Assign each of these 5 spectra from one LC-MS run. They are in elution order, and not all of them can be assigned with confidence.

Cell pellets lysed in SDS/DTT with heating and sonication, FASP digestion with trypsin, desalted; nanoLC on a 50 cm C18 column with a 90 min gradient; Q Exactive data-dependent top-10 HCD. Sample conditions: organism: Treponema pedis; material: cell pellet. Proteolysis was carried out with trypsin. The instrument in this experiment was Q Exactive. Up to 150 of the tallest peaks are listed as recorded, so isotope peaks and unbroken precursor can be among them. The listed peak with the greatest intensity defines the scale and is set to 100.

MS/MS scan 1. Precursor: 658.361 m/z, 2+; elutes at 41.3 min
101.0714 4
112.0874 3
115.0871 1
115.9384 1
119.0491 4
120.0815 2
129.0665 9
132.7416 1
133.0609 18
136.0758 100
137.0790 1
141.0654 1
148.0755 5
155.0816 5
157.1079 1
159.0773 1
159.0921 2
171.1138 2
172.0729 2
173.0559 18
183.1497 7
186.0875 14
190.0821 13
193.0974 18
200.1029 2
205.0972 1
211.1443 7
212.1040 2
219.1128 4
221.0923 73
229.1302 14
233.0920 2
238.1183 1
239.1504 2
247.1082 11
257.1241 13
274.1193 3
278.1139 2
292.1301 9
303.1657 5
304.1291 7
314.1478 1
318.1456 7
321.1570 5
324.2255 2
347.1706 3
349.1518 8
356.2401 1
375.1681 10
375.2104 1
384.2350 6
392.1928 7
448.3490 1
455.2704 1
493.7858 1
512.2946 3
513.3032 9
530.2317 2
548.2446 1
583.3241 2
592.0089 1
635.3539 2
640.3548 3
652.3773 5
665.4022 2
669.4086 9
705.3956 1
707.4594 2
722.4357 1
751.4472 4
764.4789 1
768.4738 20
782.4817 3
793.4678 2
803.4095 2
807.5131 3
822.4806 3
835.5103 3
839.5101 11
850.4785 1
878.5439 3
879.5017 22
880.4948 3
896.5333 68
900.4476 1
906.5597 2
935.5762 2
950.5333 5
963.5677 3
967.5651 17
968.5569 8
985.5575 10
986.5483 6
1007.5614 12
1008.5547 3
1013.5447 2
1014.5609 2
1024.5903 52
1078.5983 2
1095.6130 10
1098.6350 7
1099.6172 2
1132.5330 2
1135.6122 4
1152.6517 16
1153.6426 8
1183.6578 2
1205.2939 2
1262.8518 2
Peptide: YGAGAGAVRPIIGN - secure
Molecular formula: C58H94N18O17
Calculated mass: 1314.7044 Da
Matched intensity: 77%
Bonds covered: 12 of 13
Measured neutral mass: 1314.707 Da
Order taken from the database: P10-I11
Peak assignments:
101.0714	internal GA-CO
112.0874	Imm-R-NH3
129.0665	internal GA
133.0609	y1
136.0758	Imm-Y
137.0790	Imm-Y iso1
171.1138	internal AV
172.0729	y2-H2O
173.0559	y2-NH3
183.1497	internal PI-CO
186.0875	internal GAG
190.0821	y2
193.0974	a2
200.1029	internal AGA
211.1443	internal PI
221.0923	b2
257.1241	internal GAGA
274.1193	b3-H2O
292.1301	b3
303.1657	y3
321.1570	a4
324.2255	internal PII
349.1518	b4
384.2350	internal GAVR
513.3032	y5
530.2317	b7-H2O
548.2446	b7
583.3241	b13-H2O 2+
652.3773	y6-NH3
669.4086	y6
751.4472	y7-NH3
768.4738	y7
803.4095	b9
822.4806	y8-NH3
839.5101	y8
879.5017	y9-NH3
896.5333	y9
950.5333	y10-NH3
967.5651	y10
985.5575	a11
1007.5614	y11-NH3
1013.5447	b11
1024.5903	y11
1078.5983	y12-NH3
1095.6130	y12
1135.6122	y13-NH3
1152.6517	y13
1183.6578	b13

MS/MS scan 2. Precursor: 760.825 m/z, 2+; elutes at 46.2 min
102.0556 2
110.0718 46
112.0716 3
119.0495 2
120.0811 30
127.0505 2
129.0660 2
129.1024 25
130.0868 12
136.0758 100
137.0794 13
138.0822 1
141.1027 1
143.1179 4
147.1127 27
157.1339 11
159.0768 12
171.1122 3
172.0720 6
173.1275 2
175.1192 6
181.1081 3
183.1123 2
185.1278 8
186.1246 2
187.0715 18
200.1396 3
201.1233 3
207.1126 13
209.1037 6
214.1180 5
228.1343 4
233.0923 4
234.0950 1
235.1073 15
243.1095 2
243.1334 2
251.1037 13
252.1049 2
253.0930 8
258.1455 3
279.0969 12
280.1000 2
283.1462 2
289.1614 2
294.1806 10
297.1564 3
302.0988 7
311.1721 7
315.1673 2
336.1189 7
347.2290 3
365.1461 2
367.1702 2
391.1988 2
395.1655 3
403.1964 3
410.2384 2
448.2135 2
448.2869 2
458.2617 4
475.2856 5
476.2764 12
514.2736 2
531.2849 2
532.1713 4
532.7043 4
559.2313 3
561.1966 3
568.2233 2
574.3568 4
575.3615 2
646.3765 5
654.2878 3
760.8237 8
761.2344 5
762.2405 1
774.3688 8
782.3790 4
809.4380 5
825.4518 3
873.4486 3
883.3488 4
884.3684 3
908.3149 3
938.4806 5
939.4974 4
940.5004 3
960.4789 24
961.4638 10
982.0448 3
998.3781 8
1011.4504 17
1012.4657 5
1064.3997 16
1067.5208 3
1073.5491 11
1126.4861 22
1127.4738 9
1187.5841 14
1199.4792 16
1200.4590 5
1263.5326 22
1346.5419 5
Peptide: DAAHDGGDFVGYFK with a sodium ion in place of a proton (+21.982 Da); the site is not settled - probable
Source protein: Flagellar filament outer layer protein (flaA, S6A3W7)
Measured neutral mass: 1519.635 Da
Peak assignments:
110.0718	Imm-H
120.0811	Imm-F
129.1024	y1-H2O
130.0868	y1-NH3
136.0758	Imm-Y
137.0794	Imm-Y iso1
138.0822	Imm-Y iso2
147.1127	y1
159.0768	a2
181.1081	internal AH-CO
187.0715	b2
209.1037	internal AH
253.0930	internal HD
294.1806	y2
367.1702	a4
395.1655	b4
514.2736	y4
532.7043	b11 2+
760.8237	parent 2+
908.3149	b9
1011.4504	y9
1064.3997	b11
1126.4861	y10
1263.5326	y11

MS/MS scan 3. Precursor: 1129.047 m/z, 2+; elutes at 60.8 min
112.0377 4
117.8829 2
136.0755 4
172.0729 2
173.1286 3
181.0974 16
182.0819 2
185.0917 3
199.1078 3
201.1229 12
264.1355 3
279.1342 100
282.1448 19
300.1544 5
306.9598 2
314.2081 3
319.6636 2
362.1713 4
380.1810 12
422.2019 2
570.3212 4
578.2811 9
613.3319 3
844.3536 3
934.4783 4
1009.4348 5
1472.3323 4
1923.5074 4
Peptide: TVIANATGC[Carbamidomethyl]SSIYGGNLPTTPY - probable
Molecular formula: C98H153N25O34S
Calculated mass: 2256.0732 Da
Matched intensity: 83%
Bonds covered: 7 of 21
Source protein: Pyruvate ferredoxin/flavodoxin oxidoreductase (TPE_0803, S6A867)
Measured neutral mass: 2256.079 Da
Order taken from the database: T1-V2, A4-A6, T7-L17, P18-T19
Peak assignments:
136.0755	Imm-Y
172.0729	internal GN
173.1286	a2
181.0974	internal PT-H2O
182.0819	y1
199.1078	internal PT
201.1229	b2
279.1342	y2
282.1448	internal PTT-H2O
300.1544	internal PTT
314.2081	b3
362.1713	y3-H2O
380.1810	y3
570.3212	b6
578.2811	y5

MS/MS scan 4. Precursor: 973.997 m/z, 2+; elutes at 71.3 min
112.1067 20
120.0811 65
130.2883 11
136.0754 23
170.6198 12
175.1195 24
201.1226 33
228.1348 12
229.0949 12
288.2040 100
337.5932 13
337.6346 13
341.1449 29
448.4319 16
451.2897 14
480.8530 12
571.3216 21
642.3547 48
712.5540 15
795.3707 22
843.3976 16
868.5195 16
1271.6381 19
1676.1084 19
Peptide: DINNYDIETLIAPADLR picked at isotope +1 - favoured
Measured neutral mass: 1945.979 Da (M+1 peak)
Peak assignments:
136.0754	Imm-Y
175.1195	y1
201.1226	a2
228.1348	internal IN
229.0949	internal NN
288.2040	y2
571.3216	y5
642.3547	y6
868.5195	y8

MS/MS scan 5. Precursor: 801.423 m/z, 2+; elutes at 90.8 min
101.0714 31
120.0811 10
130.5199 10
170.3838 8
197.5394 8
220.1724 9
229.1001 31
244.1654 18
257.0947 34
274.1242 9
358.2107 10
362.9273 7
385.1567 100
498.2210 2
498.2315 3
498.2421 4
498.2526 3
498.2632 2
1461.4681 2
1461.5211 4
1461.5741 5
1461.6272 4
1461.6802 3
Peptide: C[Pyro-carbamidomethyl]LQLLTGFISQNPK - uncertain
Measured neutral mass: 1600.831 Da
Peak assignments:
101.0714	Imm-Q
120.0811	Imm-F
229.1001	a2
244.1654	y2
257.0947	b2
358.2107	y3
385.1567	b3
498.2421	b4